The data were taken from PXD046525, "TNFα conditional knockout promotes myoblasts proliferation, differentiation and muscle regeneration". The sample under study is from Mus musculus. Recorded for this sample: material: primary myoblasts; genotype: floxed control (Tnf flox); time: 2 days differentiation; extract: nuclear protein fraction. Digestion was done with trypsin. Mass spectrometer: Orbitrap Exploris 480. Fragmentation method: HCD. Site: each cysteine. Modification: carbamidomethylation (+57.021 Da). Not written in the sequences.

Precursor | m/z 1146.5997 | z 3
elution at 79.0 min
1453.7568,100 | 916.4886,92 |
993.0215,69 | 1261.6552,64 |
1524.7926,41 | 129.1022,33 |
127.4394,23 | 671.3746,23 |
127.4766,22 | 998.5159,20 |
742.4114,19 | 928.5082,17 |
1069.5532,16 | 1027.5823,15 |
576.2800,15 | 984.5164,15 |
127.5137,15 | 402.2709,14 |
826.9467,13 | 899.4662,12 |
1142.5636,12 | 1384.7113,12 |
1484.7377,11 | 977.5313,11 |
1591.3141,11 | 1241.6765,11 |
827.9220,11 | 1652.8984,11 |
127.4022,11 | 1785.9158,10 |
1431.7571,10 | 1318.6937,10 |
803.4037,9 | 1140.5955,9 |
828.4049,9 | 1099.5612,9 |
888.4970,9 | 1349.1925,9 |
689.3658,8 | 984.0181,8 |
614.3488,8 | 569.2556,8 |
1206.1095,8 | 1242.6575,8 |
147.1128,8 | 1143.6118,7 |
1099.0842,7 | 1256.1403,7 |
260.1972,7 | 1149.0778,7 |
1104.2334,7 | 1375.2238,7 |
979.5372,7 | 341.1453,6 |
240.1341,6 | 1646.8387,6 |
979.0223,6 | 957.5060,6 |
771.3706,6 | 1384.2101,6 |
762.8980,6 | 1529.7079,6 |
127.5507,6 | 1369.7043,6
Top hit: KQGFDLNIPGGEIDTSLKAPDVDVSVAGPDAALK, 99%
PTMs: none
Molecular formula: C151H245N39O52
From protein: AHNAK nucleoprotein (Ahnak, E9Q616)
Position in protein: 4819-4852
Protein's organism: Mus musculus
Assignments: y1 147.1128, y2 260.1972, y4 402.2709, y6 614.3488, y7 671.3746, y8 742.4114, y10 928.5082, y11 1027.5823, y13 1241.6765, y15 1453.7568, y16 1524.7926, y16++ 762.8980, y17 1652.8984, y17++ 826.9467, y20++ 977.5313, y26++ 1261.6552, y28++ 1375.2238, y29++ 1431.7571, y32++ 1591.3141, b5 576.2800, b6 689.3658, b7 803.4037, b8 916.4886, b13 1369.7043, b14 1484.7377, b17 1785.9158, b18++ 957.5060, b19++ 993.0215, b23++ 1206.1095, b27++ 1384.2101, y1-H2O 129.1022, y33-NH3++ 1646.8387, b2-NH3 240.1341, b8-NH3 899.4662, b16-NH3++ 828.4049, b19-H2O++ 984.0181, b19-NH3++ 984.5164, a8 888.4970, p-H2O+++ 1140.5955, internal PGGE 341.1453, internal PGGEID 569.2556, b27++ 13C 1384.7113